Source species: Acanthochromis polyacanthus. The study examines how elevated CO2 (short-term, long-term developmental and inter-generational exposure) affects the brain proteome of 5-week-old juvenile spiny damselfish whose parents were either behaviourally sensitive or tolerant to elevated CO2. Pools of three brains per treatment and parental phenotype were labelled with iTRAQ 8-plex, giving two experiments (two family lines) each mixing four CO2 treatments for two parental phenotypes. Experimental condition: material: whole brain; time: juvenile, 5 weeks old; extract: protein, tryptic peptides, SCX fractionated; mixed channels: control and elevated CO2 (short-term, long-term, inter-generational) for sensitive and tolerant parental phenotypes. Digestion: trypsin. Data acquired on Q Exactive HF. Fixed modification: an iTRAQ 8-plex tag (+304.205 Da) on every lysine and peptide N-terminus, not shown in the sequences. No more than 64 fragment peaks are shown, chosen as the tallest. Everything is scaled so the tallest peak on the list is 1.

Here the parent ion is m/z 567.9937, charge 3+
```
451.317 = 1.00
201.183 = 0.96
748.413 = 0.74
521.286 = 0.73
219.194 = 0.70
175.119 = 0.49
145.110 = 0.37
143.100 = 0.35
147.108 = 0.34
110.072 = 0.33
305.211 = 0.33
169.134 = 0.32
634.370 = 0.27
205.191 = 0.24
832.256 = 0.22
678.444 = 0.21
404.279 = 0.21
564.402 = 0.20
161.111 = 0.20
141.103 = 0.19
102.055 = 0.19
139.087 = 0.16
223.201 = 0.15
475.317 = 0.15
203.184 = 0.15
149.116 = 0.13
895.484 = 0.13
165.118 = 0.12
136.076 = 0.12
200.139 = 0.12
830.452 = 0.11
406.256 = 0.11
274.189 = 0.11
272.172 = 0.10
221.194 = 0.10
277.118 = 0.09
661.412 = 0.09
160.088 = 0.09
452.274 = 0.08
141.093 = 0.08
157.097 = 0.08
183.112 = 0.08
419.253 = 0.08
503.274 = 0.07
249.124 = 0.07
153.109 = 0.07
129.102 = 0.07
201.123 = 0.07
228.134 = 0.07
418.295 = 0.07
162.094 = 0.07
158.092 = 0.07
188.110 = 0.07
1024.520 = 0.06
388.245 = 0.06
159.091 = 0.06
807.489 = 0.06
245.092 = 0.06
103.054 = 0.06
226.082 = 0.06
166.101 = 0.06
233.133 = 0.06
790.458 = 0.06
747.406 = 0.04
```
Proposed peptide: TDLNFENLK (firm, 99%)
Mods: only the fixed ones | Molecular formula: C62[13C]14H124N18[15N]2O23 | Intensity explained: 35% | Cleavages seen: 8 of 8 | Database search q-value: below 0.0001 | Residues the ladder does not order: none
What each peak is: 102.055 E immonium, 274.189 y2-NH3²⁺, 305.211 cleaved tag, 406.256 b1, 451.317 y1, 503.274 b2-H2O, 521.286 b2, 564.402 y2, 634.370 b3, 661.412 y3-NH3, 678.444 y3, 748.413 b4, 790.458 y4-NH3, 807.489 y4, 895.484 b5, 1024.520 b6